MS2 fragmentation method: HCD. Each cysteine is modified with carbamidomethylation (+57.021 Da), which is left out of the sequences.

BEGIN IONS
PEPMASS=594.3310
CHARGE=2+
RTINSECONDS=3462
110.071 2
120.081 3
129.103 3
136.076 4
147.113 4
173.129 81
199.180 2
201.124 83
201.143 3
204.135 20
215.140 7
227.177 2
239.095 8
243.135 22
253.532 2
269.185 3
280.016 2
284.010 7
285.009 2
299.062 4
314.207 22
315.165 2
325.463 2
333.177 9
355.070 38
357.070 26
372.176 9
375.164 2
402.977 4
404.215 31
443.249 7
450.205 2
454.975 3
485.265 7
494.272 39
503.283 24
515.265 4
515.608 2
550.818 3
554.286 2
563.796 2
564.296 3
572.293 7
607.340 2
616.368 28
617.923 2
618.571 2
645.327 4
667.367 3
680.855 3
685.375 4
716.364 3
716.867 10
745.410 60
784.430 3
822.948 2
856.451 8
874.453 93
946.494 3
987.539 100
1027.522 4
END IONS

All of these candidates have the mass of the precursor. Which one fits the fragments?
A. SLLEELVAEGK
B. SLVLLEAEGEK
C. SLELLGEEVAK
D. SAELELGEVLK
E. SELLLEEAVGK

It is A, SLLEELVAEGK. Count of matched b and y ions: 16 for A, 6 for B, 7 for C, 2 for D and 7 for E.

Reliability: very high
Explained peaks: 129.103: y1-H2O | 147.113: y1 | 173.129: a2 | 199.180: LL-CO internal | 201.124: b2 | 204.135: y2 | 215.140: LE-CO internal | 227.177: LL internal | 243.135: LE internal | 314.207: b3 | 315.165: y3-H2O | 333.177: y3 | 372.176: LEE internal | 404.215: y4 | 443.249: b4 | 494.272: y9++ | 503.283: y5 | 550.818: y10++ | 554.286: b5-H2O | 572.293: b5 | 616.368: y6 | 667.367: b6-H2O | 685.375: b6 | 745.410: y7 | 856.451: y8-H2O | 874.453: y8 | 987.539: y9